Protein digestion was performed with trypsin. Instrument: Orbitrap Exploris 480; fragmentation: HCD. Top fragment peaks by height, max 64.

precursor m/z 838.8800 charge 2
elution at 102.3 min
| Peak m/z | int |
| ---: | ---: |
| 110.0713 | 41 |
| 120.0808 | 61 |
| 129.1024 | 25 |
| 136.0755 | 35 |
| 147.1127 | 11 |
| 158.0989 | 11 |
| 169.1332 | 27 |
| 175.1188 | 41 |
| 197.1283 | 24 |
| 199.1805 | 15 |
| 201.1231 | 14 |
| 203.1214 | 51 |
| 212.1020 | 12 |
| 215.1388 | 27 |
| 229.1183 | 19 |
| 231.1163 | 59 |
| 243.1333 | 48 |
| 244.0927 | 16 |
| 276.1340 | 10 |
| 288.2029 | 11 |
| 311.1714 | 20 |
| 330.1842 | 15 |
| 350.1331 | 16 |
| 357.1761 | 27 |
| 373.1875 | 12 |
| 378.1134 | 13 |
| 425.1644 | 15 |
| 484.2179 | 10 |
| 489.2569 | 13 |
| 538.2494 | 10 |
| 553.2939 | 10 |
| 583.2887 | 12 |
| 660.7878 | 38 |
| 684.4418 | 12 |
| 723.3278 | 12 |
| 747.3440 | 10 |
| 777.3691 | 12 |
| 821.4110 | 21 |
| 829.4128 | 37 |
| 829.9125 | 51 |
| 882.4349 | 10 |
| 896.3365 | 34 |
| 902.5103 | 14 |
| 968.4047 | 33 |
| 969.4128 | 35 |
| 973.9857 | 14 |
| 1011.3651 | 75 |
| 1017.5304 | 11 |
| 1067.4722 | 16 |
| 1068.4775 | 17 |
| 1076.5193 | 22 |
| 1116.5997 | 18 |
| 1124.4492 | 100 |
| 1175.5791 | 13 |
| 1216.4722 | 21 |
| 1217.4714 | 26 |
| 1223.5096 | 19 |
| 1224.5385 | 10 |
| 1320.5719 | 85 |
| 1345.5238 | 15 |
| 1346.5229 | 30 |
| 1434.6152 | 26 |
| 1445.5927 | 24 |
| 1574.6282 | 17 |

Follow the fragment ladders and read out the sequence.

The neutral mass of the precursor (m/z 838.8800, 2+) is 1675.745 Da.

y series read C-terminus first; origin at water plus a proton (19.018):
y1 175.1188: +156.1010 = R
y(n) 489.2569: +314.1381 = possibly Q + W (order not shown)
y(n) 747.3440: +258.0871 = maybe E + E
y(n) 896.3365: +148.9925 = C(+45.99)
y(n) 1011.3651: +115.0286 = D
y(n) 1124.4492: +113.0841 = L/I
y(n) 1223.5096: +99.0604 = V
y(n) 1320.5719: +97.0623 = P
y(n) 1434.6152: +114.0433 = N
Remaining mass between the last y ion and MH+: 242.14 = possibly E + L/I, or K + N (order not shown)

b ions read from the N-terminal end; the starting point is a proton (1.007):
b2 243.1333: +242.1260 = possibly E + L/I, or K + N (order not shown)
b3 357.1761: +114.0428 = N
b5 553.2939: +196.1178 = possibly P + V (order not shown)

Partial sequence: <242.1260>NPVLDC[Methylthio]<258.0871><314.1381>R. Read L as L or I.

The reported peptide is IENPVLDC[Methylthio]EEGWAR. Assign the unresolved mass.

IE accounts for the 242.1260 gap (calc. 242.127).
EE accounts for the 258.0871 gap (calc. 258.085).
GWA accounts for the 314.1381 gap (calc. 314.138).
The peptide's calculated mass is 1675.733 Da.

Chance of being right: 0.99
Marked peaks: 175.1188 = y1, 215.1388 = a2, 243.1333 = b2, 311.1714 = int. NPV, 357.1761 = b3, 378.1134 = int. LDC[Methylthio], 489.2569 = y4, 553.2939 = b5, 660.7878 = y11++, 747.3440 = y6, 896.3365 = y7, 1011.3651 = y8, 1124.4492 = y9, 1223.5096 = y10, 1320.5719 = y11, 1434.6152 = y12